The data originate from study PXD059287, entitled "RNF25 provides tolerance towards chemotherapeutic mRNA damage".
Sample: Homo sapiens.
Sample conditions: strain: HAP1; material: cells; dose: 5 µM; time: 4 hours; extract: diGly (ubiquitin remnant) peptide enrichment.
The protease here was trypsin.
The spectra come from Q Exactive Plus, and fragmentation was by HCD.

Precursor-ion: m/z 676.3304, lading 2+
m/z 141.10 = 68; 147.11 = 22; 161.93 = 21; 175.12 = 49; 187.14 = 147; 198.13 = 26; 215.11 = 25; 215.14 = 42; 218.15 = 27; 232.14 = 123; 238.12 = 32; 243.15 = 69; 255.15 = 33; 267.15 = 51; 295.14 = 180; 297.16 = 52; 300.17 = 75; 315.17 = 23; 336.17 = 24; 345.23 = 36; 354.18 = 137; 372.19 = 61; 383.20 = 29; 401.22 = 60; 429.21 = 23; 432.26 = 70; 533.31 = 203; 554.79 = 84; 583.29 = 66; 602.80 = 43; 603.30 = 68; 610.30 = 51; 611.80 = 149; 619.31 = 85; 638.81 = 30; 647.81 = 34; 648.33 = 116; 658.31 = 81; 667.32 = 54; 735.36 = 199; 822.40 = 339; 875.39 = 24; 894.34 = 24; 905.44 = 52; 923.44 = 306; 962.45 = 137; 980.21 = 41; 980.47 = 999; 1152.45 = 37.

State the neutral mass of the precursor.
1350.646 Da, the result of (m/z minus 1.00728) times 2.

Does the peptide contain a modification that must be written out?
Yes, record acetylation on the N-terminus and a diglycine remnant of ubiquitin on K2.

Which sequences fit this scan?
[Acetyl]-SK[GG]GTSSDTSLGR (confidence 99%)

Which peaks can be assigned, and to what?
- y1, 175.12
- y2, 232.14
- y3, 345.23
- y4, 432.26
- y5, 533.31
- y6, 648.33
- y7, 735.36
- y8, 822.40
- y9, 923.44
- y10, 980.47
- y11++, 611.80
- b2, 372.19
- b3, 429.21
- y2-NH3, 215.11
- y9-H2O, 905.44
- y10-H2O, 962.45
- y11-H2O++, 602.80
- y11-NH3++, 603.30
- b2-H2O, 354.18
- a3, 401.22
- parent-H2O++, 667.32
- int(K[GG]G), 300.17

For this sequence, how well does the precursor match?
The calculated m/z equals 676.3260; accordingly, the error equals +6.4 ppm.